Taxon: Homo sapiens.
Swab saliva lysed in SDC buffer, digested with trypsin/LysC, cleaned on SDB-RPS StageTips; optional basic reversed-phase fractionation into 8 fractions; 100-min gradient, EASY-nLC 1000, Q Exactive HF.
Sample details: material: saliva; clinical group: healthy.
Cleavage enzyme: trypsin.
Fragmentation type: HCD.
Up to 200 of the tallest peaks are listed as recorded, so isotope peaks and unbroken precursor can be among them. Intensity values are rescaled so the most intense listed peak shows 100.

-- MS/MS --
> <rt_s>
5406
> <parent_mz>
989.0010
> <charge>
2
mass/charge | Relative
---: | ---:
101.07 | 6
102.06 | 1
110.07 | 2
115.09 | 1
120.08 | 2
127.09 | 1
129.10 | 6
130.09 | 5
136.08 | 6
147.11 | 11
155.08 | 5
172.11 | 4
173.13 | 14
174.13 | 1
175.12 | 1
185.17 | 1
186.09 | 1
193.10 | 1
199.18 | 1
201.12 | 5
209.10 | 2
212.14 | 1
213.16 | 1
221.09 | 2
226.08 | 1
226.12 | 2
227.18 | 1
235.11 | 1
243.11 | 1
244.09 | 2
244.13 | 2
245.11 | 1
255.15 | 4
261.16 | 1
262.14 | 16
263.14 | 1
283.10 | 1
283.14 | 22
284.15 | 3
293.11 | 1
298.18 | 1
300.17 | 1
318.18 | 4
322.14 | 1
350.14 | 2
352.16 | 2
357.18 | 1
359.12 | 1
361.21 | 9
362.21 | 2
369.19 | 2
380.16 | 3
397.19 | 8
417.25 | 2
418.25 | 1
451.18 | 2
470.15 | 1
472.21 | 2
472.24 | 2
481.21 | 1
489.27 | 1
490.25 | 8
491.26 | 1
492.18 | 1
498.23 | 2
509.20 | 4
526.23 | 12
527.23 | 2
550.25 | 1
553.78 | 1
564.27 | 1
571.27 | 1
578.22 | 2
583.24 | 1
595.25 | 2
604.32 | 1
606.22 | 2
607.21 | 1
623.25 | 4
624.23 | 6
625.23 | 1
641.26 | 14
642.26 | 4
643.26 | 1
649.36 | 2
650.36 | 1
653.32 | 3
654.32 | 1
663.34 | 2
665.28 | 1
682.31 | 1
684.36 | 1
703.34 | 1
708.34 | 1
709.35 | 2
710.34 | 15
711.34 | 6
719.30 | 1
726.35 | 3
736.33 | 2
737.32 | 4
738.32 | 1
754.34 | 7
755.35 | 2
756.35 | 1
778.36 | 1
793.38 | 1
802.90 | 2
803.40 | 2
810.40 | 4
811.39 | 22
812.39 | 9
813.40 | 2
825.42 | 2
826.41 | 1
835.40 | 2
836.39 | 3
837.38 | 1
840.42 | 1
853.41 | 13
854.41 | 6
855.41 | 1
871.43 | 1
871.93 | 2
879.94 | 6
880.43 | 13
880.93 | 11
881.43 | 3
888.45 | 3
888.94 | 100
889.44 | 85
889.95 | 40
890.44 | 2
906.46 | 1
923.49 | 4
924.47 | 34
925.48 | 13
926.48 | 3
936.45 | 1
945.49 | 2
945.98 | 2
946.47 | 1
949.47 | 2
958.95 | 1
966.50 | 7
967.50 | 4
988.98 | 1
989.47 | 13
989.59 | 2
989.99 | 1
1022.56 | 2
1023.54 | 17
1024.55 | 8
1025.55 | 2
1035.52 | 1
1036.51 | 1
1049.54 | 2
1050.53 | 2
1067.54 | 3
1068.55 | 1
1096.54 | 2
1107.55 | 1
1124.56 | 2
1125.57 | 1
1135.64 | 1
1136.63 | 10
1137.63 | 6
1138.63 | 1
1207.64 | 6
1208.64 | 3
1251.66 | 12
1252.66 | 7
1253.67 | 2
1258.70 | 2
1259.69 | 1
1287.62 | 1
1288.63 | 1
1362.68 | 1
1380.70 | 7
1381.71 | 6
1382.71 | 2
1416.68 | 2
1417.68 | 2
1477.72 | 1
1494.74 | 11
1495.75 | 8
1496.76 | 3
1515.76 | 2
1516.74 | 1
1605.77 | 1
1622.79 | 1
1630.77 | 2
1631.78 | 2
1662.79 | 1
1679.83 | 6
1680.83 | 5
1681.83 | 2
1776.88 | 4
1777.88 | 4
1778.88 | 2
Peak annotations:
147.11  y1
262.14  y2
361.21  y3
490.25  y4
653.32  y5
710.34  y6
811.39  y7
924.47  y8
1023.54  y9
1136.63  y10
1251.66  y11
1380.70  y12
1494.74  y13
1622.79  y14
1679.83  y15
840.42  y15(2+)
1776.88  y16
888.94  y16(2+)
945.49  y17(2+)
201.12  b2
298.18  b3
726.35  b7
129.10  y1-18
130.09  y1-17
244.13  y2-18
245.11  y2-17
472.24  y4-18
793.38  y7-18
906.46  y8-18
1362.68  y12-18
1477.72  y13-17
1605.77  y14-17
802.90  y14-18(2+)
1662.79  y15-17
879.94  y16-18(2+)
880.43  y16-17(2+)
708.34  b7-18
936.45  b9-18
1035.52  b10-18
1036.51  b10-17
173.13  a2
127.09  internal PG-28
155.08  internal PG
185.17  internal LV-28
186.09  internal GQ
193.10  internal GY-28
213.16  internal LV
221.09  internal GY
226.08  internal NE-18
243.11  internal QN
244.09  internal NE
283.14  internal PGQ
293.11  internal YQ(+0.98)
322.14  internal TGY
350.14  internal GYQ(+0.98)
359.12  internal NED
397.19  internal PGQN
451.18  internal TGYQ(+0.98)
472.21  internal NEDL
526.23  internal PGQNE
641.26  internal PGQNED
101.07  immonium Q
102.06  immonium E
136.08  immonium Y
174.13  a2 isotope
263.14  y2 isotope
284.15  internal PGQ isotope
362.21  y3 isotope
491.26  y4 isotope
527.23  internal PGQNE isotope
642.26  internal PGQNED isotope
643.26  internal PGQNED 2nd isotope
654.32  y5 isotope
711.34  y6 isotope
803.40  y14-18(2+) isotope
812.39  y7 isotope
813.40  y7 2nd isotope
880.93  y16-17(2+) isotope
881.43  y16-17(2+) 2nd isotope
889.44  y16(2+) isotope
889.95  y16(2+) 2nd isotope
890.44  y16(2+) 3rd isotope
925.48  y8 isotope
926.48  y8 2nd isotope
1024.55  y9 isotope
1025.55  y9 2nd isotope
1137.63  y10 isotope
1138.63  y10 2nd isotope
1252.66  y11 isotope
1253.67  y11 2nd isotope
1381.71  y12 isotope
1382.71  y12 2nd isotope
1495.75  y13 isotope
1496.76  y13 2nd isotope
1680.83  y15 isotope
1681.83  y15 2nd isotope
1777.88  y16 isotope
1778.88  y16 2nd isotope
Candidate sequences:
1. SLPGQNEDLVLTGYQ(+0.98)VDK (99%)
Modifications: deamidation on Q15 | Formula: C86H137N21O32 | Bond coverage: 17 of 17 | Protein match: Cystatin-A (CSTA, P01040) | Precursor neutral mass: 1975.987 Da | Residues the ladder does not order: none